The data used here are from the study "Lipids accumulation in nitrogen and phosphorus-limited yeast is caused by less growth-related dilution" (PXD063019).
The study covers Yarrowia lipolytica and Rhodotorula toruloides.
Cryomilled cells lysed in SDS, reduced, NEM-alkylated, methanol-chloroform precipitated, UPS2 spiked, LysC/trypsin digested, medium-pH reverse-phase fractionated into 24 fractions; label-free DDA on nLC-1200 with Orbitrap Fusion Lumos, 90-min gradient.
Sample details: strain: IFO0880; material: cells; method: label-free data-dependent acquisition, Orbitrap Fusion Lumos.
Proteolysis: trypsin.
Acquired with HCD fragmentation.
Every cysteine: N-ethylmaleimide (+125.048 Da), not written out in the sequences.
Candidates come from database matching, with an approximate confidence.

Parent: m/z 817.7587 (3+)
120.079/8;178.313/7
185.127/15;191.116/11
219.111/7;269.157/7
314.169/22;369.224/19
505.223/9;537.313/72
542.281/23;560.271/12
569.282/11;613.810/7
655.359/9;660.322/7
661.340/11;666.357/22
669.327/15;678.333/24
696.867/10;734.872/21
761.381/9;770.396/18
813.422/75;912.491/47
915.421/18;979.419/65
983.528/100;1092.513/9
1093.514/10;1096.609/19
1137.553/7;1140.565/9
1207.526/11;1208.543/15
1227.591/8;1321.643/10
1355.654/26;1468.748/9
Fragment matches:
- immonium F, 120.079
- a2+, 191.116
- b2+, 219.111
- y5++, 269.157
- y3+, 369.224
- y5+, 537.313
- y6+, 666.357
- b13-H2O++, 669.327
- b13++, 678.333
- b14++, 734.872
- b15-H2O++, 761.381
- b15++, 770.396
- y7+, 813.422
- y8+, 912.491
- y9+, 983.528
- y10+, 1096.609
- b11+, 1140.565
- b12+, 1227.591
- b13+, 1355.654
- b14+, 1468.748
Proposed sequence: AFPLHSGLSTESQIAVFEPAPPR
ID confidence: fairly confident
Modified residues: none
Chemical formula: C112H171N29O33
Calculated monoisotopic mass: 2450.2594 Da
Share of listed intensity explained: 65%
Neutral mass: 2450.254 Da
Order not fixed by the main ion series: A1-F2, P3-E11, P19-A20, P21-R23
Probable second peptide in the scan: LAELDIPM[Oxidation]MVEDNK/2 at m/z 817.39, with b2+ 185.127, b3+ 314.169, y4+ 505.223, b5+ 542.281, y8+ 979.419, y10+ 1207.526